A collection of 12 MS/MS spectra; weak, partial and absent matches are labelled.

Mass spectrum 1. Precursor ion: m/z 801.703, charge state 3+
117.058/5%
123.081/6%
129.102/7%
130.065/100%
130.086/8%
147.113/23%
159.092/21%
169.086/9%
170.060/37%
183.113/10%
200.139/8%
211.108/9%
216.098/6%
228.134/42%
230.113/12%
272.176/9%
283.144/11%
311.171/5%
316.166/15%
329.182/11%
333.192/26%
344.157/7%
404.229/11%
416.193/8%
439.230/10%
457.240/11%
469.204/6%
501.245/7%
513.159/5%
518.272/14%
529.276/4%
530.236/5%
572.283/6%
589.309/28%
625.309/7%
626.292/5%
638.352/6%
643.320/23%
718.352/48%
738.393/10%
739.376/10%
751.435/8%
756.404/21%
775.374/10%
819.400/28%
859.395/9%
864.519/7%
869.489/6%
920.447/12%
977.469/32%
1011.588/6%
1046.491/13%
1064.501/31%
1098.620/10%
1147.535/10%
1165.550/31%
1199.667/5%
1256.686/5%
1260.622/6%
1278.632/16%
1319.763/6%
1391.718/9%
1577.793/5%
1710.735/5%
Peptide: not identified

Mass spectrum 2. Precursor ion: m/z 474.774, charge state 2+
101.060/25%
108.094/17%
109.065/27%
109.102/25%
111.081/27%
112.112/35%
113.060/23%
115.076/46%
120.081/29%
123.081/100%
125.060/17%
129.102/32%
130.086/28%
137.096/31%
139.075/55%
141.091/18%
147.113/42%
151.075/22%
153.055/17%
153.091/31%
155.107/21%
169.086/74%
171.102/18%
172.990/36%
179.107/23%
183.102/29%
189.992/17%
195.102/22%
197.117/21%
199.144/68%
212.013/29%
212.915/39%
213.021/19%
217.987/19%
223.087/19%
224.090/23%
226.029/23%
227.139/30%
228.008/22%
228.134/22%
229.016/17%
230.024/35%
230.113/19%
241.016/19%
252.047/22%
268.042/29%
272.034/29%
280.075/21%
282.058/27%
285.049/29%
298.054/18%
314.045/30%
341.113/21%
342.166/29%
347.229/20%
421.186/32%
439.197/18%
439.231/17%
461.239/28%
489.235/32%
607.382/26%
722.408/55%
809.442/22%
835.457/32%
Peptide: [Delta:H(2)C(2)]-ISDFLSIK, 85%; else something else, 15%
Intensity explained: 26%
Marked peaks: y1 147.113, y3 347.229, y5 607.382, y6 722.408, y7 809.442, b2 227.139, b3 342.166, b4 489.235, y1-18 129.102, y1-17 130.086, a1 112.112, a2 199.144, a4 461.239, imm F 120.081

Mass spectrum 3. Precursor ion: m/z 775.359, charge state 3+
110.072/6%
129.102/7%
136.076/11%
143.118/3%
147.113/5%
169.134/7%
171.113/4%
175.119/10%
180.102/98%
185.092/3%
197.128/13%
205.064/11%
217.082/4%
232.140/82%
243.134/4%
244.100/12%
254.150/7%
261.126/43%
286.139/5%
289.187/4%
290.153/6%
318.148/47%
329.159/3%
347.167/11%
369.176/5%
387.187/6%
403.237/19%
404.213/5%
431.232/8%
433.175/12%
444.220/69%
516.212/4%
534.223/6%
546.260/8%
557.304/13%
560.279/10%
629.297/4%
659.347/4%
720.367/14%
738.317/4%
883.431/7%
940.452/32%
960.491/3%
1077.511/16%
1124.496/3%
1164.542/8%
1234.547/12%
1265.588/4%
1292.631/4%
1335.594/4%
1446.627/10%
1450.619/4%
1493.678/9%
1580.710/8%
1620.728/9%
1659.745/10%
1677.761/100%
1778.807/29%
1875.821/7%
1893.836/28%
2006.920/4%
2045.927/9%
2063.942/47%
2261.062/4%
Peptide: IM[Oxidation]GLDTPSGGNTSHGYYLPN[Deamidated]GR, 99%
Intensity explained: 76%
Marked peaks: y1 175.119, y2 232.140, y3 347.167, y4 444.220, y5 557.304, y6 720.367, y7 883.431, y8 940.452, y9 1077.511, y10 1164.542, y11 1265.588, y14 1493.678, y15 1580.710, y16 1677.761, y17 1778.807, y18 1893.836, y19 2006.920, y20 2063.942, b2 261.126, b3 318.148, b4 431.232, b5 546.260, y3-18 329.159, y16-18 1659.745, y18-18 1875.821, y20-18 2045.927, b2-64 197.128, b3-64 254.150, b6-18 629.297, a3 290.153, a4 403.237, int(GL-28) 143.118, int(GL) 171.113, int(PS) 185.092, int(M[Oxidation]G) 205.064, int(DT) 217.082, int(GLD) 286.139, int(GLDT) 387.187, int(M[Oxidation]GLD) 433.175, imm H 110.072, imm Y 136.076

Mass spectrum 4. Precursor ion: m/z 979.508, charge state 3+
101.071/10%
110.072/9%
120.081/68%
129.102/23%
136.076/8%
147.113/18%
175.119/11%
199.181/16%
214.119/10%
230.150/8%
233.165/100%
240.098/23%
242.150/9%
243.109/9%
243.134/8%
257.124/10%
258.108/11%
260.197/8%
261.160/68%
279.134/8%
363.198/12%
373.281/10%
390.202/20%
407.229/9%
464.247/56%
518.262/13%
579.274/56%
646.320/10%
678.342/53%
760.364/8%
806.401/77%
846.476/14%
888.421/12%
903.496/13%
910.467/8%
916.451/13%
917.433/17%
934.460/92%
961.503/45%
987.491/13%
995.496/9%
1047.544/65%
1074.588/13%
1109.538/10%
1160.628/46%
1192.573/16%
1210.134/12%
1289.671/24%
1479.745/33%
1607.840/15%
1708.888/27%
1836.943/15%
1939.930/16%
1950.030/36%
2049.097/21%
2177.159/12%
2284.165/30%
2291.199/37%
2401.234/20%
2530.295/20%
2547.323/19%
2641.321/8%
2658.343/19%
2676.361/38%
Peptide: FLEQQNQVLQTKW[Trp->Kynurenin]ELLQQVDTSTR, 90%
Intensity explained: 81%
Marked peaks: y1 175.119, y3 363.198, y4 464.247, y5 579.274, y6 678.342, y7 806.401, y8 934.460, y9 1047.544, y10 1160.628, y11 1289.671, y12 1479.745, y13 1607.840, y14 1708.888, y15 1836.943, y16 1950.030, y17 2049.097, y18 2177.159, y19 2291.199, y20^2 1210.134, y21 2547.323, y22 2676.361, b2 261.160, b3 390.202, b4 518.262, b5 646.320, b6 760.364, b7 888.421, b8 987.491, y8-18 916.451, y8-17 917.433, y15-17^2 910.467, y20-18 2401.234, y21-17 2530.295, y22-18 2658.343, a2 233.165, int(TK) 230.150, int(EQ-18) 240.098, int(LQ) 242.150, int(QN) 243.109, int(LE) 243.134, int(QQ) 257.124, int(EQ) 258.108, imm Q 101.071, imm F 120.081

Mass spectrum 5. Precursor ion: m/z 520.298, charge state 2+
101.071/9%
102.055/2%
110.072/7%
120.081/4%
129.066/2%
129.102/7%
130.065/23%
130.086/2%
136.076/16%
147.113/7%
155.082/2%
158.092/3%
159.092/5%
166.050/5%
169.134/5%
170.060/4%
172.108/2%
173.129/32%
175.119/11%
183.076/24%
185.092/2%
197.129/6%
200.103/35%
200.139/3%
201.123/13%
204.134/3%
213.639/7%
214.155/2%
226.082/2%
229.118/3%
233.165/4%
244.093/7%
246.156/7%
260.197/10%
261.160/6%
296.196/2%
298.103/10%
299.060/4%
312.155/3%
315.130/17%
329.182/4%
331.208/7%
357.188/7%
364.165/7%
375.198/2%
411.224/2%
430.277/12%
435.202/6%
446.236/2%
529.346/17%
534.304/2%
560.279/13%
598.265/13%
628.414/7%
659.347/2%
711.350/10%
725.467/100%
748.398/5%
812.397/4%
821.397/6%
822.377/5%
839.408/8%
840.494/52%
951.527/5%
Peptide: AQDPVVVGVR, 75%; else something else, 25%
Marked peaks: y1 175.119, y3 331.208, y4 430.277, y5 529.346, y6 628.414, y7 725.467, y8 840.494, b2 200.103, b3 315.130, y1-17 158.092, y9-17 951.527, b2-17 183.076, b3-17 298.103, b8-18 748.398, a2 172.108, int(PV-28) 169.134, int(PV) 197.129, int(QD) 244.093, int(PVV) 296.196, int(DPV) 312.155, int(DPVV) 411.224, imm Q 101.071

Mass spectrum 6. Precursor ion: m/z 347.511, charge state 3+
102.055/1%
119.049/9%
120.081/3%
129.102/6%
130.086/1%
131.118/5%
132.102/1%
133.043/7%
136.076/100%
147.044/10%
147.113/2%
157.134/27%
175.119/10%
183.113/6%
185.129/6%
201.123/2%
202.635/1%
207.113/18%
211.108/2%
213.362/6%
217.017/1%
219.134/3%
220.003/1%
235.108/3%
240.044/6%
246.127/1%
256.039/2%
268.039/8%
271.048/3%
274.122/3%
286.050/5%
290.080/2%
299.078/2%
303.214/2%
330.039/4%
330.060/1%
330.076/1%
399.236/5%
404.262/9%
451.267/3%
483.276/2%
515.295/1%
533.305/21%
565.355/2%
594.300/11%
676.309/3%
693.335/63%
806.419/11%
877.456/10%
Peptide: YALC[Carbamidomethyl]Q[Deamidated]TKR, 99%
Intensity explained: 72%
Marked peaks: y1 175.119, y2 303.214, y3 404.262, y3^2 202.635, y4 533.305, y5 693.335, y6 806.419, y7 877.456, b2 235.108, y4-18 515.295, y5-17 676.309, a2 207.113, int(AL-28) 157.134, int(AL) 185.129, int(LC[Carbamidomethyl]-28) 246.127, int(LC[Carbamidomethyl]) 274.122, int(C[Carbamidomethyl]Q[Deamidated]) 290.080, imm C(cam) 133.043, imm Y 136.076

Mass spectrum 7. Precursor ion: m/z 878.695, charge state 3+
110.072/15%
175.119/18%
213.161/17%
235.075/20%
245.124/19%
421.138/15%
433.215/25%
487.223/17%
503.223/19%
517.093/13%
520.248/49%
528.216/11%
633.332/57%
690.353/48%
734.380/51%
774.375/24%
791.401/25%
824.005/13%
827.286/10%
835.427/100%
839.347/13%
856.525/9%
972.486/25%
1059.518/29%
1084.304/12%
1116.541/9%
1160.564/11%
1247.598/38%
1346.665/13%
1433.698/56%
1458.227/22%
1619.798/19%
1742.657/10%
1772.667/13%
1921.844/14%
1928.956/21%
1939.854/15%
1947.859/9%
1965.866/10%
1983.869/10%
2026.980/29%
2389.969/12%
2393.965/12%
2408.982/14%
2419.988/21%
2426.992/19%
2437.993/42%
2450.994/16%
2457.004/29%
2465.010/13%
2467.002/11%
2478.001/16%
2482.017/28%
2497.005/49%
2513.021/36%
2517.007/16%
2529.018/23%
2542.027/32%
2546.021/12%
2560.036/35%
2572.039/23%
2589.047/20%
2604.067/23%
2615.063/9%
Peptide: M[Oxidation]SGEC[Carbamidomethyl]APNVSVSVSTSHTTISGGGSR plus an iron(III) ion in place of three protons (+52.911 Da), site not determined, 90%
Marked peaks: y1 175.119, y5 433.215, y6 520.248, y7 633.332, y8 734.380, y9 835.427, y10 972.486, y11 1059.518, y12 1160.564, y13 1247.598, y14 1346.665, y15 1433.698, y17 1619.798, b2 235.075, y2-17 245.124, y6-17 503.223, b10-18 1084.304, imm H 110.072

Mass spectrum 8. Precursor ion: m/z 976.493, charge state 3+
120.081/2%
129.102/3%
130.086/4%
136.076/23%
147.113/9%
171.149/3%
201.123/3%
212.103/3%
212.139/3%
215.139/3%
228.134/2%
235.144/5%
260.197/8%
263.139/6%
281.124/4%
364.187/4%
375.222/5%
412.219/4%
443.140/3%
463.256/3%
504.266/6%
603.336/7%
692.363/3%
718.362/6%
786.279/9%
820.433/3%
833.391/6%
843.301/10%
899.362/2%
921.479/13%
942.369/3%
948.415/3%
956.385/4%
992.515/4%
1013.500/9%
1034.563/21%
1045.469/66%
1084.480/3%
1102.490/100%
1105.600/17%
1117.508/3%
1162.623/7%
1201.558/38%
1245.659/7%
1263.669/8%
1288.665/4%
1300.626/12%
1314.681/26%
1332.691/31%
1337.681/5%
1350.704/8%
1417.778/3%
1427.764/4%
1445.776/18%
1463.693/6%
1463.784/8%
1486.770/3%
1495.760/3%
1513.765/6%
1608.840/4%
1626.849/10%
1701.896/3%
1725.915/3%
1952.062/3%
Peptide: ITAQGLEHAIAGTSLYVVGPDDDVEDIK via the M+1 peak, 99%
Intensity explained: 79%
Marked peaks: y1 147.113, y2 260.197, y3 375.222, y4 504.266, y5 603.336, y6 718.362, y7 833.391, y8 948.415, y9 1045.469, y10 1102.490, y11 1201.558, y12 1300.626, y13 1463.693, b2 215.139, b9 921.479, b10 1034.563, b11 1105.600, b12 1162.623, b13 1263.669, b14 1350.704, b15 1463.784, b16 1626.849, b17 1725.915, y1-18 129.102, y1-17 130.086, y10-18 1084.480, b13-18 1245.659, b14-18 1332.691, b15-18 1445.776, b16-18 1608.840, int(SL) 201.123, int(YV-28) 235.144, int(YV) 263.139, int(SLY) 364.187, int(PDDD) 443.140, int(SLYV) 463.256, imm Y 136.076

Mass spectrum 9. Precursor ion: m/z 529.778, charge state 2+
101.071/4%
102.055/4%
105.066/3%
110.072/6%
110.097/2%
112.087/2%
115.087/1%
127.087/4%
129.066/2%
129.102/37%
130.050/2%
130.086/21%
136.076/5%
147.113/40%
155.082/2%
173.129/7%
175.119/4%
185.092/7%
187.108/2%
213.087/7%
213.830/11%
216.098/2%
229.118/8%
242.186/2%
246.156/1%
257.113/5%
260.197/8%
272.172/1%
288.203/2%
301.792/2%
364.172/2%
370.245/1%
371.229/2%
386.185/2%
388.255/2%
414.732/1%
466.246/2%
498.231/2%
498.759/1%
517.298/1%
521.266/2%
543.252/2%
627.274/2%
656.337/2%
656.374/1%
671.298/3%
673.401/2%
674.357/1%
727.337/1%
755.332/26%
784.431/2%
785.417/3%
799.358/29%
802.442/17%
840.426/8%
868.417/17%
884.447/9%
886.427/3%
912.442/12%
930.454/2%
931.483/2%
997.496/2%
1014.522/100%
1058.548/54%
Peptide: [Delta:H(2)C(2)]-TEEREQIK, 85%; else something else, 15%
Intensity explained: 53%
Marked peaks: y1 147.113, y2 260.197, y3 388.255, y4 517.298, y5 673.401, y6 802.442, y7 931.483, y7^2 466.246, b2 257.113, b5 671.298, b6 799.358, b7 912.442, y1-18 129.102, y1-17 130.086, y2-18 242.186, y3-18 370.245, y3-17 371.229, y5-17 656.374, y6-18 784.431, y6-17 785.417, a2 229.118, a7 884.447, precursor-17^2 521.266, precursor 1058.548, int(EREQ) 543.252, imm Q 101.071, imm E 102.055, imm R-17 112.087

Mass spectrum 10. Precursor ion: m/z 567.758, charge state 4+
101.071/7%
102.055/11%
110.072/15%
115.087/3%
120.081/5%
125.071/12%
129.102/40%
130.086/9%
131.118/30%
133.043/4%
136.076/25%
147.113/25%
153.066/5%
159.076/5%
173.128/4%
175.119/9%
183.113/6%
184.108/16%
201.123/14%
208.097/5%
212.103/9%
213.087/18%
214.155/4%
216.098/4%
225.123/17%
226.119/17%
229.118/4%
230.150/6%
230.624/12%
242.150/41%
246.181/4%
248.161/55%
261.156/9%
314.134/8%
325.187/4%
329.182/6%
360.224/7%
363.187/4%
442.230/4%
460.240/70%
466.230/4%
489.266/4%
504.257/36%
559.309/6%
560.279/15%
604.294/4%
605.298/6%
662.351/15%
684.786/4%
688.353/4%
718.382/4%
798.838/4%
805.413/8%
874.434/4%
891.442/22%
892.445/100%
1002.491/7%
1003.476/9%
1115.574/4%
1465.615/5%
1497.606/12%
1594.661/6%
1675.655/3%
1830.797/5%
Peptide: NPPQVTC[Carbamidomethyl]THHEYDEVPDTK via the M+1 peak, 80%; else N[Deamidated]PPQVTC[Carbamidomethyl]THHEYDEVPDTK, 10%
Marked peaks, assuming the first: y1 147.113, y2 248.161, y3 363.187, y4 460.240, y4^2 230.624, y5 559.309, y6 688.353, y15 1830.797, b2 212.103, y1-18 129.102, y1-17 130.086, y2-18 230.150, y4-18 442.230, a2 184.108, int(PDT) 314.134, int(PQV) 325.187, int(QVT) 329.182, imm Q 101.071, imm E 102.055, imm H 110.072, imm C(cam) 133.043, imm Y 136.076

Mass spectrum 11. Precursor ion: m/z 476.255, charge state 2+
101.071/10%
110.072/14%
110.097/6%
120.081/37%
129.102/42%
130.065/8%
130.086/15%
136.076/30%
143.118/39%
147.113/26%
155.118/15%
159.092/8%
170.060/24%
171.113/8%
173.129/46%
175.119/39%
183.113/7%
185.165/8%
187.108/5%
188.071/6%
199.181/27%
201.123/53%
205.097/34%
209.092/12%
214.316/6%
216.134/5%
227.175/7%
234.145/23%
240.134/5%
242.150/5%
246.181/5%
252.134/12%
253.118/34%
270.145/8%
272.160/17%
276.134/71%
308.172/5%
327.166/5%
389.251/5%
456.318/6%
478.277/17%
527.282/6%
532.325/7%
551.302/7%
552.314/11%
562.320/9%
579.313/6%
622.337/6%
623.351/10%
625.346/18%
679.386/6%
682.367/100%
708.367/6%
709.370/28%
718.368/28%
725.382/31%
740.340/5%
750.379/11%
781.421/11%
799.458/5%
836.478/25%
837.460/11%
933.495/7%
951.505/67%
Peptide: [Delta:H(2)C(2)]-DKGFGFVR, 70%; else something else, 30%
Marked peaks: y1 175.119, y4 478.277, y5 625.346, y6 682.367, b2 270.145, b3 327.166, b2-18 252.134, b2-17 253.118, a2 242.150, precursor 951.505, imm F 120.081

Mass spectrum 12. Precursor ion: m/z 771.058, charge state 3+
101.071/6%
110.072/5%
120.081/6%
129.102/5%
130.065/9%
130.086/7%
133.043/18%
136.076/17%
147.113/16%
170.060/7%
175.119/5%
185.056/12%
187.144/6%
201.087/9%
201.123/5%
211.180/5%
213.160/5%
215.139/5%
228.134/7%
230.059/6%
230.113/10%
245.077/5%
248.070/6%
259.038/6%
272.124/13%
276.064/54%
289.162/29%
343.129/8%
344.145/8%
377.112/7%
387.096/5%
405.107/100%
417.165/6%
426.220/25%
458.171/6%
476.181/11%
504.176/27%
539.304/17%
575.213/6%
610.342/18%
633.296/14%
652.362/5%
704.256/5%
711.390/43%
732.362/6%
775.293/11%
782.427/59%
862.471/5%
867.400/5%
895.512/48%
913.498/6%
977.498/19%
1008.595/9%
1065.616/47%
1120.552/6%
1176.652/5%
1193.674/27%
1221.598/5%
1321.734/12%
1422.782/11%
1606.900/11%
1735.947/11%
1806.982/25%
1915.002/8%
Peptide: C[Carbamidomethyl]DEVAEALTQQGLLATALHGGR via the M+1 peak, 99%
Intensity explained: 78%
Marked peaks: y1 175.119, y3 289.162, y4 426.220, y5 539.304, y6 610.342, y7 711.390, y8 782.427, y9 895.512, y10 1008.595, y11 1065.616, y12 1193.674, y13 1321.734, y14 1422.782, y16 1606.900, y17 1735.947, y18 1806.982, b2 276.064, b3 405.107, b4 504.176, b5 575.213, b6 704.256, b7 775.293, y12-17 1176.652, y13-18^2 652.362, b3-18 387.096, a1 133.043, a2 248.070, a3 377.112, a4 476.181, int(LT-28) 187.144, int(AE) 201.087, int(LT) 215.139, int(TQ) 230.113, int(DE) 245.077, int(AEA) 272.124, int(DEV) 344.145, imm Q 101.071, imm H 110.072

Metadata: Organism: Nicotiana benthamiana. The digesting enzyme was trypsin. The peak lists were processed by MaxQuant, which moves fragments of known charge to their 1+ m/z.